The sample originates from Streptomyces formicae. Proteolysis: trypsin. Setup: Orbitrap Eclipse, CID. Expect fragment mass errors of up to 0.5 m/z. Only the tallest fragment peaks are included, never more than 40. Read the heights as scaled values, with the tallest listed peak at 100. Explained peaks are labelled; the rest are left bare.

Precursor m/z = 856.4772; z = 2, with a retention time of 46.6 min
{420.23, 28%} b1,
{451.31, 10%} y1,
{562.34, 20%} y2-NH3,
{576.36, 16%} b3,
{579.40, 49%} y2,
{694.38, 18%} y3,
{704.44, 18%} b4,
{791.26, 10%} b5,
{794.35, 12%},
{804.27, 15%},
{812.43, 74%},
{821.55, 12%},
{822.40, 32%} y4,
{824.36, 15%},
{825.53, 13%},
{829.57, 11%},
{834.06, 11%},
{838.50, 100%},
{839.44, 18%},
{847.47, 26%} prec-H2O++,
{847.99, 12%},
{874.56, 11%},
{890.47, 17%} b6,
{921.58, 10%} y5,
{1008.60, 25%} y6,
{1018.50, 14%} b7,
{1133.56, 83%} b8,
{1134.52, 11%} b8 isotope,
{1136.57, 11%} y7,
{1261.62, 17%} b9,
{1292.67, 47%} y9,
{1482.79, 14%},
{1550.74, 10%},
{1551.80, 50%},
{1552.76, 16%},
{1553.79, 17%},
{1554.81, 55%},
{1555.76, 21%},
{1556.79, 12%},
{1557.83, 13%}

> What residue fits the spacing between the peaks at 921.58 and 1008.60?
They sit 87.02 apart, and that matches serine (S) (residue mass 87.03).

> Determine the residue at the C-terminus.
K, that is, lysine.

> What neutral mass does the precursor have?
The neutral mass is 1710.940 Da, from (m/z − 1.00728) × 2.

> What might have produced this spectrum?
#1 [TMTpro]-DGVQSVQDQK[TMTpro]: 99%